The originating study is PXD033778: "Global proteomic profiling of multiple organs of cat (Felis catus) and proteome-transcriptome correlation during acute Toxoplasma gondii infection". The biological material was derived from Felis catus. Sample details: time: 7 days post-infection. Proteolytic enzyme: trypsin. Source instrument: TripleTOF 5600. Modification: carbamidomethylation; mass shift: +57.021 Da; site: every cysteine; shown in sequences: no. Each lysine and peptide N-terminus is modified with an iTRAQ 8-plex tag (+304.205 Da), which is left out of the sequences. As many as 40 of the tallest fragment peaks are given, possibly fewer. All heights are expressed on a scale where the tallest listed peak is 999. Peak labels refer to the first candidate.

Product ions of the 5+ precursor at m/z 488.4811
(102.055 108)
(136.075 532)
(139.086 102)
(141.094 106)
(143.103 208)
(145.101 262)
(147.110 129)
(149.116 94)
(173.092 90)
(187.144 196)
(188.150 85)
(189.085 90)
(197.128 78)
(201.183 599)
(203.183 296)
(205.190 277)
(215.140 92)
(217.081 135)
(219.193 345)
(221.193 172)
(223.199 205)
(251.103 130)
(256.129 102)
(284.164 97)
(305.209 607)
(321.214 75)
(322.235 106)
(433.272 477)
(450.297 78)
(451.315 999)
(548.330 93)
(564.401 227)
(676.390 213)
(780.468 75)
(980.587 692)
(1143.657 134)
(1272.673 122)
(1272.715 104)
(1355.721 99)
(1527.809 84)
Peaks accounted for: 451.315 -> y1 | 564.401 -> y2 | 780.468 -> y4 | 433.272 -> b1 | 980.587 -> b3 | 1143.657 -> b4 | 1272.715 -> b5 | 1355.721 -> b6-H2O | 1527.809 -> b8-H2O | 102.055 -> E immonium | 136.075 -> Y immonium | 305.209 -> tag ion
What it could be:
#1 QKDYETATLSEIK: 99%
Mods: only the fixed ones | Chemical formula: C87[13C]21H180N25[15N]3O34 | Theoretical neutral mass: 2437.3832 Da | Precursor mass error: -5.8 ppm | Intensity explained: 47% | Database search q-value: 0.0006 | Organism: Felis catus | Order not fixed by the main ion series: K2-D3, T6-L9, S10-E11